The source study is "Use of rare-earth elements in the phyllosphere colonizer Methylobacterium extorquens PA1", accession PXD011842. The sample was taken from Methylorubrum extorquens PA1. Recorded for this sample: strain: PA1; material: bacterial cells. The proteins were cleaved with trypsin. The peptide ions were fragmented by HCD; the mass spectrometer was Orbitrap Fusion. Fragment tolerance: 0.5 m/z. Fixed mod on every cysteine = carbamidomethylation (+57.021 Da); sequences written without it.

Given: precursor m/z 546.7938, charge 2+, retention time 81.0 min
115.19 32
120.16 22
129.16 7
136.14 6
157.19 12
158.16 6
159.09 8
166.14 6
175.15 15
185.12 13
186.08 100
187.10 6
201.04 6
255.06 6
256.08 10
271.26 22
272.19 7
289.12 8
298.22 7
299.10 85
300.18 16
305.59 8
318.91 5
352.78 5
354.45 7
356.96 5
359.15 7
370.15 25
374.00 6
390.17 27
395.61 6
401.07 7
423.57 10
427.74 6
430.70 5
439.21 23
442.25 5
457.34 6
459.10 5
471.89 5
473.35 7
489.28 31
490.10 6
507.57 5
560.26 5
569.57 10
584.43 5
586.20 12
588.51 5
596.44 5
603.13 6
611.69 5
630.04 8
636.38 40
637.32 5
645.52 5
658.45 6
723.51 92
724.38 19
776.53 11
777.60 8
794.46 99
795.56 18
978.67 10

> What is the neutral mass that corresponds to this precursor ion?
(m/z − 1.00728) × 2 = 1091.573 Da.

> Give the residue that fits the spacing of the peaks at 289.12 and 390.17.
The gap equals 101.05 and corresponds to threonine (T), which has a residue mass of 101.05.

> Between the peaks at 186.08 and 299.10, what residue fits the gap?
The step is 113.02; leucine or isoleucine (L/I) has residue mass 113.08 and matches it.

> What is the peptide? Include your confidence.
[Carbamyl]-AALASFVTNR (0.90)

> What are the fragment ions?
- y1 +R, 175.15
- y2 +N, 289.12
- y3 +T, 390.17
- y4 +V, 489.28
- y5 +F, 636.38
- y5 2+, 318.91
- y6 +S, 723.51
- y7 +A, 794.46
- y9 +AL, 978.67
- b1 +[Carbamyl]-A, 115.19
- b2 +A, 186.08
- b3 +L, 299.10
- b4 +A, 370.15
- b5 +S, 457.34
- y1-H2O, 157.19
- b5-H2O, 439.21
- b6-H2O, 586.20
- a3 or y2-H2O, 271.26
- y7-H2O or a8, 776.53
- immonium F, 120.16
- y4 13C, 490.10
- y5 13C, 637.32
- y6 13C, 724.38
- y7 13C, 795.56

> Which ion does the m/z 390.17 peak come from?
m/z 390.17 corresponds to y3, i.e. the last 3 residues (TNR), charge 1+.

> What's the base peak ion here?
m/z 186.08 represents b2, namely the first 2 residues (AA), charge 1+.

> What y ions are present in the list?
y1, y2, y3, y4, y5, y6, y7 and y9.

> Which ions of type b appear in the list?
b1, b2, b3, b4 and b5.